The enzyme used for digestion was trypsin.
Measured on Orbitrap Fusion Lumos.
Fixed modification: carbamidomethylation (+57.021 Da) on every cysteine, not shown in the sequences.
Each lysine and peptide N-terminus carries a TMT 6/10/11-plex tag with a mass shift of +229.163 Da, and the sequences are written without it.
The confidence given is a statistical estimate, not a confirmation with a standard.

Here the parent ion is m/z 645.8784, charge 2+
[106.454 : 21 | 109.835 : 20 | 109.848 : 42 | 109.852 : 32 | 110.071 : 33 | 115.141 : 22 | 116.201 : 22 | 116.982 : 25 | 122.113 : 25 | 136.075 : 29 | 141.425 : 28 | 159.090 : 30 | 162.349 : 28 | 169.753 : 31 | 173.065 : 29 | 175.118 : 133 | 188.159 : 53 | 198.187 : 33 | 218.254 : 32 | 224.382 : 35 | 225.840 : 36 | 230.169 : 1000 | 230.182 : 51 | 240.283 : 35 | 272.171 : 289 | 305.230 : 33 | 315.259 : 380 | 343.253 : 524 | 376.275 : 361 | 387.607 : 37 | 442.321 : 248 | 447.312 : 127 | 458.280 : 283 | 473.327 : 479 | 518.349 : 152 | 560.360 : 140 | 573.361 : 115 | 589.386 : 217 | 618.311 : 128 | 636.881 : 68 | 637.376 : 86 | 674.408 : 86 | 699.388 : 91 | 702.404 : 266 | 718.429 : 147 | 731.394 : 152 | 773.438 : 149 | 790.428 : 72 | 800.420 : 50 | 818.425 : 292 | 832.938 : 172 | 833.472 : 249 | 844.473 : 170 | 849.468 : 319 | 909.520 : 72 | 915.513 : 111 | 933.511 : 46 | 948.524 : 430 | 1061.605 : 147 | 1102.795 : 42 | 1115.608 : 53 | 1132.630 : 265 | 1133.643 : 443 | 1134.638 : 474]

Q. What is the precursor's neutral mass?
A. By the relation M = (m/z − 1.00728) × 2, M is 1289.742 Da.

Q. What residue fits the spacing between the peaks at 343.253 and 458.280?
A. The peaks are 115.027 apart, matching aspartate (D) with residue mass 115.027.

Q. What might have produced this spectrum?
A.
1. IDCLSPK	0.99

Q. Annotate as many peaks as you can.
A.
  230.169 whole tag
  315.259 a(1)
  343.253 b(1)
  376.275 y(1)
  458.280 b(2)
  473.327 y(2)
  560.360 y(3)
  618.311 b(3)
  731.394 b(4)
  790.428 a(5)
  800.420 b(5)-H2O
  818.425 b(5)
  833.472 y(5)
Probable second peptide in the scan: IVMEAAAK (2+), giving b(2) 442.321, y(2) 447.312, y(3) 518.349, b(3) 573.361, y(4) 589.386, b(4) 702.404, y(5) 718.429, b(5) 773.438, b(6) 844.473, y(6) 849.468, b(7) 915.513